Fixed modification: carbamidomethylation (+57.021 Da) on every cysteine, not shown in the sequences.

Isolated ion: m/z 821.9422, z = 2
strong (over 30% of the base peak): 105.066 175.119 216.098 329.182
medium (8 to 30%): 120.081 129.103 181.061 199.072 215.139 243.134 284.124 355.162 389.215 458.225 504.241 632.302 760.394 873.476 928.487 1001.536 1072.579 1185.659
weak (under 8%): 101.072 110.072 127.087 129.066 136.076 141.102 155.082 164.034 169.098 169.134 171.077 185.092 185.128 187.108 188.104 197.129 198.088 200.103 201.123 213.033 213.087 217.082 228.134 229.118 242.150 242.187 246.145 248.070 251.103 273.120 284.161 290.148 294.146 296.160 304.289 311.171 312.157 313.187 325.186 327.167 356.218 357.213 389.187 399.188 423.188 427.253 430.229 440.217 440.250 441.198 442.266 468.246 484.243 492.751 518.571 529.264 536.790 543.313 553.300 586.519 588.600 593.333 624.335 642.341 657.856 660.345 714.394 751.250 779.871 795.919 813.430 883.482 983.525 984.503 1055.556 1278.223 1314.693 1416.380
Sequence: SQLEIAQLKQDVDR - confident, 99%
Elemental formula: C69H119N21O25; Monoisotopic mass: 1641.8686 Da; Precursor error: +0.8 ppm; Explained intensity: 60%; Bonds covered: 12 of 13; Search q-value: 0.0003; Neutral mass: 1641.870 Da; Order not shown by the fragments: S1-Q2
Fragment ions:
mz,ion
175.119,y1
290.148,y2
389.215,y3
504.241,y4
632.302,y5
760.394,y6
873.476,y7
1001.536,y8
1072.579,y9
536.790,y9++
1185.659,y10
593.333,y10++
1314.693,y11
657.856,y11++
714.394,y12++
216.098,b2
329.182,b3
458.225,b4
642.341,b6
883.482,b8
273.120,y2-NH3
983.525,y8-H2O
984.503,y8-NH3
492.751,y8-NH3++
1055.556,y9-NH3
198.088,b2-H2O
199.072,b2-NH3
311.171,b3-H2O
312.157,b3-NH3
440.217,b4-H2O
441.198,b4-NH3
553.300,b5-H2O
624.335,b6-H2O
188.104,a2
430.229,a4
813.430,p-NH3++
185.128,internal IA
200.103,internal AQ
215.139,internal LE-CO
242.150,internal QL
242.187,internal LK
243.134,internal LE
313.187,internal IAQ
356.218,internal LEI
427.253,internal LEIA
101.072,immonium Q

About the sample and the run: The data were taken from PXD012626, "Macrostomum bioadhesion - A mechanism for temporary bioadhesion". The sample derives from Macrostomum lignano. The digest was prepared with trypsin. Instrument and fragmentation method: Q Exactive, HCD.